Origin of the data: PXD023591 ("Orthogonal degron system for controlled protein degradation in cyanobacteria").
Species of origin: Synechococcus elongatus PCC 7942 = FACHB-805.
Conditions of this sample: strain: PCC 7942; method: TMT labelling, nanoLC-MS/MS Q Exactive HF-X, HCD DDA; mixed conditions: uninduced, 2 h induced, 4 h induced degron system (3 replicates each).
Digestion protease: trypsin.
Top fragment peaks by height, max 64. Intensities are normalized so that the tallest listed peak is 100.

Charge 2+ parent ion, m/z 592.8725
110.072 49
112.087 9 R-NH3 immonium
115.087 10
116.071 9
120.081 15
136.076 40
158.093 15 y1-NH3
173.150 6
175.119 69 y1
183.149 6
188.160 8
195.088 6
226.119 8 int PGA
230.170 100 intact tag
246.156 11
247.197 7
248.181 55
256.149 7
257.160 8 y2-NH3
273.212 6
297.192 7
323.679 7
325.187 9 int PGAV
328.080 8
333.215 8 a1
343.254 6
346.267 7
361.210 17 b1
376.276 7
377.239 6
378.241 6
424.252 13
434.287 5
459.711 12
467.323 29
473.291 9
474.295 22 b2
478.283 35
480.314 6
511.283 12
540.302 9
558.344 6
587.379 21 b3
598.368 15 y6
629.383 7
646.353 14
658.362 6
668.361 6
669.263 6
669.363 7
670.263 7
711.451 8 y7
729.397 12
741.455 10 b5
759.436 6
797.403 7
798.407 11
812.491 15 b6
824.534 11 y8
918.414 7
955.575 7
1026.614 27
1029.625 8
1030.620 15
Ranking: {"(tmt)-MILPGAVVR": "99%"}
Mods: a TMT 6/10/11-plex tag on the N-terminus
Elemental formula: C51[13C]4H98N13[15N]O12S
Theoretical neutral mass: 1183.7314 Da
Precursor error: -0.8 ppm
Explained intensity: 37%
Backbone bonds with an ion: 6 of 8
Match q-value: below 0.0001
Residues whose order the peaks leave open: P4-G5